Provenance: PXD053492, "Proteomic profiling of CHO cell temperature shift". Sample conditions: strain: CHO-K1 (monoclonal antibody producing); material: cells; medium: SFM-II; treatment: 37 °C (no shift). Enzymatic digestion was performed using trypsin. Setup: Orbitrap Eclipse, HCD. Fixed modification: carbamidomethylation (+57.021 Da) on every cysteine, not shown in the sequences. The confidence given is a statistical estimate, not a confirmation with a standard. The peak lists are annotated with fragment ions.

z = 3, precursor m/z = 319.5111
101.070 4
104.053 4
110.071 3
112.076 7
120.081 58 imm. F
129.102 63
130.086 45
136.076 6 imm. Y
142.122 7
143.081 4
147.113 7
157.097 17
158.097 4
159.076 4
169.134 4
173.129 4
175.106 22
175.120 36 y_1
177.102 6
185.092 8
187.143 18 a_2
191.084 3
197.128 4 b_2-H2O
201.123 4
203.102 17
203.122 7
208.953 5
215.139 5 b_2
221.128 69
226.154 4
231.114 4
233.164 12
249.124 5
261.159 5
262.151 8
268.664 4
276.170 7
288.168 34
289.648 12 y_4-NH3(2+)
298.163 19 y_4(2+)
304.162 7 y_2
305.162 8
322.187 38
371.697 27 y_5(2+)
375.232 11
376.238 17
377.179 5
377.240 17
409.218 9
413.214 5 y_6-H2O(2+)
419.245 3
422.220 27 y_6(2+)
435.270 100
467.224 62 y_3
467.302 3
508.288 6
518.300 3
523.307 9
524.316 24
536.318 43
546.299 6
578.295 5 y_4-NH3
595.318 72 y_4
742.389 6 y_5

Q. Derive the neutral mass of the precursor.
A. 955.511 Da. Working: subtract the proton mass 1.00728 from the m/z, then multiply by 3.

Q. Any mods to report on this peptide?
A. No modifications to list.

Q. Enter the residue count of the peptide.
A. 7 residues long.

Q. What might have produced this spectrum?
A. LTFKYER
P(correct): 0.99
Other contenders: n/a

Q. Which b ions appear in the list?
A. b2.